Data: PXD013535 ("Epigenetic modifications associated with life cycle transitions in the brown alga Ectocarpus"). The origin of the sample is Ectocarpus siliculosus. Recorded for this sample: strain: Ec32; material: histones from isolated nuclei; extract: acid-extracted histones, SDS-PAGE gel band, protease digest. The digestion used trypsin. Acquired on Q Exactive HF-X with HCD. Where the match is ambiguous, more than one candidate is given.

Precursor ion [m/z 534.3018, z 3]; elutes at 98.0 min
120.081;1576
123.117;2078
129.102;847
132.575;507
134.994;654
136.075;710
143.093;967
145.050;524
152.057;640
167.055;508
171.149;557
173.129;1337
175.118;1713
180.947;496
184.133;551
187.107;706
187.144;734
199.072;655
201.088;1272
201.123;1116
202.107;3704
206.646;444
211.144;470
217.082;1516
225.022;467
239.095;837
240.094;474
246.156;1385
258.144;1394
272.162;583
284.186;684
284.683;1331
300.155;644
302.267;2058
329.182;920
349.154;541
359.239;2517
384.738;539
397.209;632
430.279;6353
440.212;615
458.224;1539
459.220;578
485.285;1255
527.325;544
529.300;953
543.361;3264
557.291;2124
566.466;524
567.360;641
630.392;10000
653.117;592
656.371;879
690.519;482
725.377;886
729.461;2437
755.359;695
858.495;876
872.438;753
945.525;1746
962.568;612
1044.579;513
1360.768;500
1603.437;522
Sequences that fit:
1. SGLAEVVSEVSLALAR: 99%
Mods: none
Monoisotopic mass: 1599.8832 Da
Mass error: +0.2 ppm
Share of listed intensity explained: 60%
Bonds covered: 13 of 15
Precursor neutral mass: 1599.884 Da
Fragment annotation: {"internal SL-CO": 173.129, "y(1)": 175.118, "internal VS": 187.107, "internal SE-H2O": 199.072, "internal AE": 201.088, "internal SL": 201.123, "internal SE": 217.082, "y(2)": 246.156, "b(3)": 258.144, "internal SLA": 272.162, "internal AEV": 300.155, "b(4)": 329.182, "y(3)": 359.239, "y(4)": 430.279, "b(5)-H2O": 440.212, "b(5)": 458.224, "a(6)": 529.300, "y(5)": 543.361, "b(6)": 557.291, "y(6)": 630.392, "b(8)-H2O": 725.377, "y(7)": 729.461, "y(8)": 858.495, "b(9)": 872.438, "y(9)": 945.525}